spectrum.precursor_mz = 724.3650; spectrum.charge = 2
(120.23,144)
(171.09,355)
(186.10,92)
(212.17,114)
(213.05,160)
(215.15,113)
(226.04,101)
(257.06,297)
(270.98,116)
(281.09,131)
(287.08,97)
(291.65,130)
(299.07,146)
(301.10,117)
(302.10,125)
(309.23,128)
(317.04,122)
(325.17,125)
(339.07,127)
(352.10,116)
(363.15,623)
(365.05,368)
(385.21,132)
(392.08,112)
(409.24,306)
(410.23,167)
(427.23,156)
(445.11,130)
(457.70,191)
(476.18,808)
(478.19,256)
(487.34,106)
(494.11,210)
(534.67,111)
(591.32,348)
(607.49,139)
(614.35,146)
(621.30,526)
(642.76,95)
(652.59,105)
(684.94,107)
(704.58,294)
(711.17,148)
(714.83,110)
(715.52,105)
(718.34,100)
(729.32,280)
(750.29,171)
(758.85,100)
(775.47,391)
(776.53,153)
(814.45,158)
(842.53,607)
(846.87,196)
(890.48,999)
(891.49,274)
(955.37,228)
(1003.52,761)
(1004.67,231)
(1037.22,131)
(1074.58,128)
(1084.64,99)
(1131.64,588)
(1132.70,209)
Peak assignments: 171.09 is b(2)-H2O, 299.07 is b(3)-H2O, 317.04 is b(3), 363.15 is y(3), 427.23 is b(5)-H2O, 445.11 is b(5), 478.19 is y(4), 591.32 is y(5), 715.52 is p-H2O 2+, 775.47 is y(7), 776.53 is y(7) isotope, 890.48 is y(8), 891.49 is y(8) isotope, 1003.52 is y(9), 1004.67 is y(9) isotope, 1074.58 is y(10), 1131.64 is y(11), 1132.70 is y(11) isotope
Candidate sequences: {"STQGAIDAILDGMR": "99%"}
Elemental formula: C59H102N18O22S
Calculated mass: 1446.7137 Da
Matched intensity: 41%
Backbone bonds with an ion: 8 of 13
Taxon: Methylorubrum extorquens
Measured neutral mass: 1446.715 Da
Residues the ladder does not order: S1-Q3, A8-I9, G12-R14

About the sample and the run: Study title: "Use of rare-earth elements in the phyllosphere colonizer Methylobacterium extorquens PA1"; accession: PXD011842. This one is from Methylorubrum extorquens PA1. The sample: strain: PA1; material: bacterial cells. Peptides were produced with trypsin as the protease. Run on Orbitrap Fusion, fragmented with HCD. Fragment masses are of low resolution, good to about 0.5 m/z.